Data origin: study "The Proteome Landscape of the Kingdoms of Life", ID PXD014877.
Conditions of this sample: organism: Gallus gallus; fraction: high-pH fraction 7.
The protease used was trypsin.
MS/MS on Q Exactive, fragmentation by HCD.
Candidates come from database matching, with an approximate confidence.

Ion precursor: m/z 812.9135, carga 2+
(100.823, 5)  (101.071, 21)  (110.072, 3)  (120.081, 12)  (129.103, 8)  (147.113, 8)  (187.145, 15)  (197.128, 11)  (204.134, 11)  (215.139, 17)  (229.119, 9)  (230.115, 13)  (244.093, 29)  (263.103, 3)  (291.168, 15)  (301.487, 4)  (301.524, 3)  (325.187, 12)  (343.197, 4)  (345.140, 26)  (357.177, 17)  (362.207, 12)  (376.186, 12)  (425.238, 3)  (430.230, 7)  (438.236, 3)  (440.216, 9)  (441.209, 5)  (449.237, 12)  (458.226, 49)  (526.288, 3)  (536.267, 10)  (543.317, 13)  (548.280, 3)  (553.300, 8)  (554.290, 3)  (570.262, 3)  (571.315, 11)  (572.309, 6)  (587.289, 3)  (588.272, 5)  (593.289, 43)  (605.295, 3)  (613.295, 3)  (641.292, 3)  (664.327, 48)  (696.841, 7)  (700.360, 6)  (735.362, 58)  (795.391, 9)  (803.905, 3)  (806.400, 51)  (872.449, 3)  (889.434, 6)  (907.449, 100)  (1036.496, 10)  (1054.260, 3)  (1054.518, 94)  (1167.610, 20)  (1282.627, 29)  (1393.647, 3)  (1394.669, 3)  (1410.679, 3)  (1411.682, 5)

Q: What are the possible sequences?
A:
1. LTQDLFTAAAGSSASGK (99%)

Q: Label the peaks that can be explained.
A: y11+ (907.449), y12+ (1054.518), y9+ (735.362), y10+ (806.400), b4+ (458.226), y8+ (664.327), y7+ (593.289), y14+ (1282.627), internal QD (244.093), internal TQD (345.140), imm. Q (101.071), y13+ (1167.610), b2+ (215.139), internal QDL (357.177), y3+ (291.168), a2+ (187.145), a5+ (543.317), internal TQ (230.115), b3-H2O+ (325.187), internal DLF (376.186), y5+ (449.237), imm. F (120.081), y4+ (362.207), b5+ (571.315), b2-H2O+ (197.128), y2+ (204.134), y6+ (536.267), b4-H2O+ (440.216), internal DL (229.119), b5-H2O+ (553.300), y1+ (147.113), y1-H2O+ (129.103), y15-H2O++ (696.841), a4+ (430.230), b6-H2O+ (700.360), y11-H2O+ (889.434), y15+ 13C (1411.682), b3+ (343.197), y15+ (1410.679), parent-H2O++ (803.905), b8-H2O+ (872.449)

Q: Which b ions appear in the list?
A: b2, b3, b4 and b5.

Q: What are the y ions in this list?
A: y1, y2, y3, y4, y5, y6, y7, y8, y9, y10, y11, y12, y13, y14 and y15.